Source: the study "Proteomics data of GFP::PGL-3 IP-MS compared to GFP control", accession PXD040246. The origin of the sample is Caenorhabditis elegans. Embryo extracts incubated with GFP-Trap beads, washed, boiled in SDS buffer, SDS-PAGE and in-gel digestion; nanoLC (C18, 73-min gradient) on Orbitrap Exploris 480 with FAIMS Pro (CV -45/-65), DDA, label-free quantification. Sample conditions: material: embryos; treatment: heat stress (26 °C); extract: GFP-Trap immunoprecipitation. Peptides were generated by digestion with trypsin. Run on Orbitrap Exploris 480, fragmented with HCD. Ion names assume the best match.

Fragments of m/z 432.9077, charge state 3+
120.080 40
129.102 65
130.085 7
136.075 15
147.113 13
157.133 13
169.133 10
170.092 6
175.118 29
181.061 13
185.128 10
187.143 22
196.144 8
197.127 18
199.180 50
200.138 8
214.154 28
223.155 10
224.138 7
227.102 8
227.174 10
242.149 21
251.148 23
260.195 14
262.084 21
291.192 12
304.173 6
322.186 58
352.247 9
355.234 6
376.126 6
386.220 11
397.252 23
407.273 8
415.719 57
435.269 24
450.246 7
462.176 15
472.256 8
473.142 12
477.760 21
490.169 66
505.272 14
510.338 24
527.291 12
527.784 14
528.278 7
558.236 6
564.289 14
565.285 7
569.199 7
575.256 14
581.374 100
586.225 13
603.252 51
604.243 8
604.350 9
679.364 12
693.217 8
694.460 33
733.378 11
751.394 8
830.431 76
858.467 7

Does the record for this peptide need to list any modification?
Yes. On the peptide: oxidation on M2.

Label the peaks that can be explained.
{"y_1 +K": 147.113, "y_2 +I": 260.195, "y_3 +H": 397.252, "y_4 +L": 510.338, "y_5 +A": 581.374, "y_5++": 291.192, "y_6 +I": 694.460, "b_2 +NM(+15.99)": 262.084, "b_3 +N": 376.126, "b_4 +N": 490.169, "b_5 +L": 603.252, "y_1-H2O": 129.102, "y_1-NH3": 130.085, "b_4-NH3": 473.142, "b_5-NH3": 586.225, "a_4": 462.176, "a_5": 575.256, "internal-ALH": 322.186, "internal-IALH": 435.269}

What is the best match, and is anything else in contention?
NM(+15.99)NNLIALHIK
Chance of being right: 99%
Next best: n/a

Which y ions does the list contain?
y1, y2, y3, y4, y5 and y6.